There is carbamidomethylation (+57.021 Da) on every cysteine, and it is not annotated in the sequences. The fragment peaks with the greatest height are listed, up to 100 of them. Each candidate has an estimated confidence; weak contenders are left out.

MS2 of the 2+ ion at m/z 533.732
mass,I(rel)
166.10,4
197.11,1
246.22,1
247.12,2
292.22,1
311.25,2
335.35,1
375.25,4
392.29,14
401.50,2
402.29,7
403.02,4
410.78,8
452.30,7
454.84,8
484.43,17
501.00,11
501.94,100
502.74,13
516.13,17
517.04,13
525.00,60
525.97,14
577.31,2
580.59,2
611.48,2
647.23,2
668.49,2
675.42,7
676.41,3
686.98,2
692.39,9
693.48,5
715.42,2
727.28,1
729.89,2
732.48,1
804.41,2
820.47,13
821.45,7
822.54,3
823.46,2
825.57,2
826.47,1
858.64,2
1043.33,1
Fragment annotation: 392.29 (y3), 692.39 (y5), 820.47 (y6), 410.78 (y6++), 484.43 (y7++), 247.12 (b2), 675.42 (b5), 525.00 (precursor-H2O++), 676.41 (b5 isotope), 693.48 (y5 isotope), 821.45 (y6 isotope)
Match: VM[+15.9949]QYHGCR 99%
Chemical formula: C43H67N15O13S2
Theoretical neutral mass: 1065.4484 Da
Cleavages seen: 4 of 7
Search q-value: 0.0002
Source protein: Exosome complex component 10 (EXOSC10, Q01780)
Measured neutral mass: 1065.449 Da
Order not fixed by the main ion series: Y4-H5, G6-R8

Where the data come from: The sample comes from Homo sapiens. The sample: strain: MCF-7; material: cells; extract: immunoprecipitate, in-gel trypsin digest. The peptides come from proteins digested with trypsin. Fragment m/z values are accurate only to about 0.5.